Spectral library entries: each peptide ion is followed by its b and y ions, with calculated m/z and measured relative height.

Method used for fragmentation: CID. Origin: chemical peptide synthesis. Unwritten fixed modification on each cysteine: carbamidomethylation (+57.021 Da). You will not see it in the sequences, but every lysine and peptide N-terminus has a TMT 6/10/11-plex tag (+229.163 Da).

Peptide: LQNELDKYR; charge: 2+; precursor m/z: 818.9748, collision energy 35
338.182|10 = y2; 343.254|60 = b1; 471.313|70 = b2; 583.822|20 = y7++; 585.356|40 = b3;
647.851|20 = y8++; 650.387|80 = b7++; 695.440|960 = y3; 714.398|150 = b4; 731.919|190 = b8++;
827.482|50 = b5; 923.551|160 = y5; 942.509|1000 = b6; 1052.594|40 = y6; 1166.637|80 = y7;
1294.695|80 = y8; 1299.767|30 = b7; 1462.831|110 = b8

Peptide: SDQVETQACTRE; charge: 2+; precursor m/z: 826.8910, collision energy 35
317.202|109 = b1; 405.209|36 = y3; 432.229|1000 = b2; 433.195|436 = y7++; 560.288|345 = b3;
565.240|73 = y4; 636.277|109 = y5; 659.356|273 = b4; 764.336|436 = y6; 788.399|563 = b5;
865.383|364 = y7; 889.446|91 = b6; 994.426|182 = y8; 1017.505|146 = b7; 1088.542|127 = b8;
1093.494|109 = y9; 1221.553|255 = y10; 1248.573|36 = b9; 1336.580|36 = y11

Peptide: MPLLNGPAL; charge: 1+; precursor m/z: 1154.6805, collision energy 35
361.211|60 = b1; 458.263|30 = b2; 471.256|20 = y5; 571.348|140 = b3; 584.340|20 = y6;
684.432|250 = b4; 794.477|490 = y8; 798.474|380 = b5; 855.496|270 = b6; 952.549|30 = b7;
1023.586|1000 = b8

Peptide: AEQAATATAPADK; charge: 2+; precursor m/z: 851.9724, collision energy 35
301.207|60 = b1; 376.276|910 = y1; 430.250|180 = b2; 491.303|270 = y2; 502.285|20 = y8++;
537.803|10 = y9++; 558.308|320 = b3; 562.340|30 = y3; 573.322|10 = y10++; 629.346|400 = b4;
659.393|1000 = y4; 700.383|380 = b5; 701.872|90 = y12++; 730.430|310 = y5; 801.430|360 = b6;
831.477|360 = y6; 872.468|270 = b7; 902.514|320 = y7; 973.515|310 = b8; 1003.562|360 = y8;
1044.552|350 = b9; 1074.599|260 = y9; 1141.605|10 = b10; 1145.636|180 = y10; 1212.642|60 = b11;
1273.695|110 = y11; 1327.669|590 = b12; 1402.738|50 = y12

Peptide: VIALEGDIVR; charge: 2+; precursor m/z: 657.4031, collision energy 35
274.187|20 = y2; 329.239|360 = b1; 387.271|770 = y3; 442.323|270 = b2; 502.298|20 = y4;
513.360|280 = b3; 559.320|460 = y5; 626.444|260 = b4; 688.362|110 = y6; 755.486|410 = b5;
801.446|170 = y7; 812.508|40 = b6; 872.484|360 = y8; 927.535|1000 = b7; 985.568|600 = y9;
1040.619|190 = b8; 1139.687|150 = b9